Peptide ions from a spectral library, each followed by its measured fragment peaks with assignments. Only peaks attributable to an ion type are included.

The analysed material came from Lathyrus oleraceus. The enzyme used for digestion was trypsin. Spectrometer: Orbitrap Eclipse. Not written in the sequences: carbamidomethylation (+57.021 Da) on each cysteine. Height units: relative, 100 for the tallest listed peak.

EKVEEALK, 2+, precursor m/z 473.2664
84.044 15 imm. E-H2O
84.081 67 imm. K-NH3
86.096 36 imm. L/I
102.055 6 a1+
129.102 100 y1-H2O+
130.086 33 y1-NH3+
147.113 53 y1+
240.135 40 b2-H2O+
260.198 6 y2+
330.129 9 int. EEA
331.236 12 y3+
339.205 7 b3-H2O+
357.216 7 b3+
400.233 5 y7-NH3++
408.746 13 y7++
460.279 12 y4+
464.264 58 parent-H2O++
589.324 32 y5+
668.322 7 b6-H2O+
688.393 54 y6+
Probability: 0.90

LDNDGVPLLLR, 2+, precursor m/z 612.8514
86.096 13 imm. L/I
175.119 18 y1+
183.149 4 int. PL-CO
201.123 22 a2+
211.144 5 int. PL
229.118 28 b2+
230.077 29 int. DN
272.124 5 int. DGV
287.099 18 int. NDG
288.203 11 y2+
306.216 8 y5++
324.228 9 int. PLL
343.161 8 b3+
345.104 8 int. DND
384.261 3 y7++
386.168 7 int. NDGV
401.288 10 y3+
402.126 10 int. DNDG
437.313 3 int. PLLL
440.179 4 b4-H2O+
441.163 4 b4-NH3+
458.189 14 b4+
498.184 10 b5-NH3+
514.372 7 y4+
515.213 6 b5+
594.398 15 y5-NH3+
597.252 11 b6-NH3+
710.493 22 y6+
767.515 100 y7+
882.540 44 y8+
978.570 3 y9-H2O+
979.558 6 y9-NH3+
996.582 54 y9+
1094.582 7 y10-NH3+
1111.610 30 y10+
Probability: 0.99

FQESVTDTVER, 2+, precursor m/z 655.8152
101.071 1 imm. Q
120.080 70 imm. F
175.119 10 y1+
230.113 2 int. QE-CO
258.108 5 int. QE
259.107 17 b2-NH3+
276.134 41 b2+
304.161 3 y2+
345.139 2 int. QES
388.152 3 b3-NH3+
403.229 3 y3+
405.177 10 b3+
474.201 4 b4-H2O+
492.206 3 b4+
504.278 18 y4+
601.297 2 y5-H2O+
619.304 12 y5+
647.305 3 parent-NH3++
702.335 2 y6-H2O+
720.352 55 y6+
819.420 18 y7+
888.437 3 y8-H2O+
906.452 54 y8+
1017.487 15 y9-H2O+
1035.493 100 y9+
1146.529 13 y10-NH3+
1163.560 2 y10+
Probability: 0.99

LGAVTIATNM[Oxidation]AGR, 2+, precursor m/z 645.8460
143.118 12 a2+
171.113 29 b2+
175.119 8 y1+
183.113 4 int. VT-H2O
187.144 7 int. TI-CO
197.128 15 int. TI-H2O
201.123 4 int. VT
215.139 4 int. TI
228.134 4 int. GAV
232.140 4 y2+
242.150 58 b3+
254.150 5 int. AVT-H2O
272.162 5 int. AVT
303.178 6 y3+
313.224 30 a4+
329.182 6 int. GAVT
341.219 9 b4+
414.272 4 a5+
424.256 20 b5-H2O+
442.267 10 b5+
500.259 4 y5-CH4SO+
537.339 8 b6-H2O+
564.257 10 y5+
601.306 16 y6-CH4SO+
665.304 36 y6+
672.343 51 y7-CH4SO+
718.333 6 y7-H2O+
736.342 100 y7+
785.427 30 y8-CH4SO+
831.420 3 y8-H2O+
849.424 51 y8+
886.474 61 y9-CH4SO+
932.463 5 y9-H2O+
950.471 98 y9+
985.539 7 y10-CH4SO+
1049.539 10 y10+
1113.595 3 y12-CH4SO+
1177.598 4 y12+
Probability: 0.99

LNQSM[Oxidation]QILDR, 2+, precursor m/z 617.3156
86.096 16 imm. L/I
101.070 12 imm. Q
175.118 40 y1+
200.139 7 a2+
211.107 21 b2-NH3+
228.134 36 b2+
243.108 15 int. NQ
290.146 39 y2+
339.166 12 b3-NH3+
356.193 14 b3+
363.132 6 int. QSM[Oxidation]
403.230 75 y3+
425.217 5 b4-H2O+
426.200 5 b4-NH3+
443.223 6 b4+
494.748 47 y8-H2O++
503.753 9 y8++
516.315 37 y4+
551.770 5 y9-H2O++
560.776 14 y9++
608.313 5 parent-H2O++
608.806 8 parent-NH3++
627.347 9 y5-NH3+
644.374 42 y5+
727.409 27 y6-CH4SO+
791.408 38 y6+
814.441 68 y7-CH4SO+
831.407 5 b7+
860.427 5 y7-H2O+
878.440 100 y7+
942.499 38 y8-CH4SO+
988.491 5 y8-H2O+
989.468 13 y8-NH3+
1006.499 44 y8+
1056.545 7 y9-CH4SO+
1120.545 8 y9+
Probability: 0.99